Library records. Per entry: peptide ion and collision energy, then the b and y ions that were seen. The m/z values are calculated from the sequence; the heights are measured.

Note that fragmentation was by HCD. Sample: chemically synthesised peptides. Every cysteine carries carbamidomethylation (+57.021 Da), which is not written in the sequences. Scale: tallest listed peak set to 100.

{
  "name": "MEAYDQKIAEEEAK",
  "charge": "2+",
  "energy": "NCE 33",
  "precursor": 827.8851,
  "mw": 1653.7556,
  "peaks": [[147.113, 35, "y1"], [218.150, 52, "y2"], [261.090, 100, "b2"], [332.127, 96, "b3"], [347.193, 16, "y3"], [476.235, 22, "y4"], [580.793, 11, "y10(2+)"], [605.278, 27, "y5"], [610.218, 8, "b5"], [662.325, 29, "y11(2+)"], [676.315, 61, "y6"], [697.844, 46, "y12(2+)"], [738.276, 11, "b6"], [762.365, 12, "y13(2+)"], [789.399, 67, "y7"], [917.494, 37, "y8"], [979.455, 18, "b8"], [1045.552, 34, "y9"], [1050.492, 7, "b9"], [1160.579, 55, "y10"], [1323.643, 26, "y11"], [1394.680, 28, "y12"]]
}

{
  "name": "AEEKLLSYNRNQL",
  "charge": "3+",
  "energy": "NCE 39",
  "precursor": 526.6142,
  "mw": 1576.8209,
  "peaks": [[132.102, 37, "y1"], [201.087, 100, "b2"], [260.160, 3, "y2"], [330.130, 23, "b3"], [374.203, 2, "y3"], [458.225, 13, "b4"], [530.305, 17, "y4"], [571.309, 38, "b5"], [644.347, 48, "y5"], [659.841, 2, "b11(2+)"], [684.393, 8, "b6"], [771.425, 7, "b7"], [807.411, 23, "y6"], [894.443, 37, "y7"], [1007.527, 20, "y8"], [1120.611, 13, "y9"]]
}

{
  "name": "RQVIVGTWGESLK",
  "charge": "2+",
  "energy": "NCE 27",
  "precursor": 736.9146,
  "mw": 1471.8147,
  "peaks": [[147.113, 11, "y1"], [347.229, 20, "y3"], [384.235, 5, "b3"], [476.271, 18, "y4"], [497.319, 7, "b4"], [533.293, 7, "y5"], [594.835, 23, "y11(2+)"], [596.388, 2, "b5"], [653.409, 5, "b6"], [719.372, 23, "y6"], [754.457, 2, "b7"], [820.420, 77, "y7"], [877.441, 100, "y8"], [976.510, 30, "y9"], [1089.594, 34, "y10"], [1126.600, 5, "b10"], [1213.632, 2, "b11"], [1316.721, 16, "y12"], [1326.716, 2, "b12"]]
}